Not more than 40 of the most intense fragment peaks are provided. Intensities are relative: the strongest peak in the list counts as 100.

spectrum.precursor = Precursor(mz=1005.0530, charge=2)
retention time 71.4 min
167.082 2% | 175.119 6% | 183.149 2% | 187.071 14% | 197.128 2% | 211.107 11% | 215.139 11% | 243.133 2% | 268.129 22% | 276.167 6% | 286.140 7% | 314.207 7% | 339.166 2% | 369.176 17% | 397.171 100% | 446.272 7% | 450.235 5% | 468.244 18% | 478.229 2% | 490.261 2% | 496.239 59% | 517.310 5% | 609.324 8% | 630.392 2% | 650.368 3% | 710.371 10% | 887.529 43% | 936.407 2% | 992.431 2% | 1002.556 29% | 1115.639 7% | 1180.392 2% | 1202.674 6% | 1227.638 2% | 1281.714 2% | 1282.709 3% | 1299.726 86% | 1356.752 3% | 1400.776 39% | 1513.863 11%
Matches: {"IN[Ammonia-loss]GEVITPSLDGSILAGITR": 0.75}
Fragment ions: y1 at 175.12, int GE at 187.07, int IT-H2O at 197.13, b2 at 211.11, int IT at 215.14, b3 at 268.13, y2 at 276.17, int GEV at 286.14, int VIT at 314.21, a4 at 369.18, b4 at 397.17, y4 at 446.27, a5 at 468.24, b5-H2O at 478.23, b5 at 496.24, y5 at 517.31, b6 at 609.32, y6 at 630.39, y13 2+ at 650.37, b7 at 710.37, y9 at 887.53, y10 at 1002.56, y11 at 1115.64, y12 at 1202.67, y13-H2O at 1281.71, y13-NH3 at 1282.71, y13 at 1299.73, y14 at 1400.78, y15 at 1513.86

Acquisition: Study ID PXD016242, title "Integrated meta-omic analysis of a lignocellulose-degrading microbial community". Sample details: organism: SEM1b microbial consortium (Ruminiclostridium thermocellum, Coprothermobacter proteolyticus, Methanothermobacter thermautotrophicus and others); material: cells from culture; medium: spruce cellulose medium; time: 13 h. Enzyme: trypsin. Mass spectrometer Q Exactive, fragmentation HCD.